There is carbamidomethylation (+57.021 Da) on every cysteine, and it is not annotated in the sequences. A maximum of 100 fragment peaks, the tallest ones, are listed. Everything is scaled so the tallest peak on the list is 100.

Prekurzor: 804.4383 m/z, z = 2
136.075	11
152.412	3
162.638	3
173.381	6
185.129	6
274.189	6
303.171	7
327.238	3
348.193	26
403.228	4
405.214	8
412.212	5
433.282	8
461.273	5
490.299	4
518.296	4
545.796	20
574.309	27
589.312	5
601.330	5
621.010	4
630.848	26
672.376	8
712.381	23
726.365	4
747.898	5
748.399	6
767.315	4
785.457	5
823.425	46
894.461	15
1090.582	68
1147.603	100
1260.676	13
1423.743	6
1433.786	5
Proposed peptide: IAYLGPVAPHWEVR
Est. probability: 99%
Monoisotopic mass: 1606.8620 Da
Precursor mass error: +0.0 ppm
Matched intensity: 89%
From protein: Uncharacterized protein (FEAC_18700, A0A0D8FTE0)
Residues: 16-29
Organism: Ferrimicrobium acidiphilum
Observed mass: 1606.862 Da
Residues whose order the peaks leave open: P6-V7
Peaks accounted for: y2 274.189, y3 403.228, y4 589.312, y5 726.365, y6 823.425, y7 894.461, y9 1090.582, y9++ 545.796, y10 1147.603, y10++ 574.309, y11 1260.676, y11++ 630.848, y12 1423.743, y12++ 712.381, y13++ 747.898, b2 185.129, b3 348.193, b4 461.273, b5 518.296, b8 785.457, b13 1433.786, a4 433.282, internal AYLG 405.214, imm. Y 136.075, y13++ isotope 748.399

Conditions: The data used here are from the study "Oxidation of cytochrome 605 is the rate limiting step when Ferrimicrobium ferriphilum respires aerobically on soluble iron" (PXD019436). Organism: Ferrimicrobium acidiphilum DSM 19497. Experimental condition: strain: DSM 19497; material: cells. Digestion was done with trypsin. Instrument used: Orbitrap Fusion. Fragmentation used: HCD.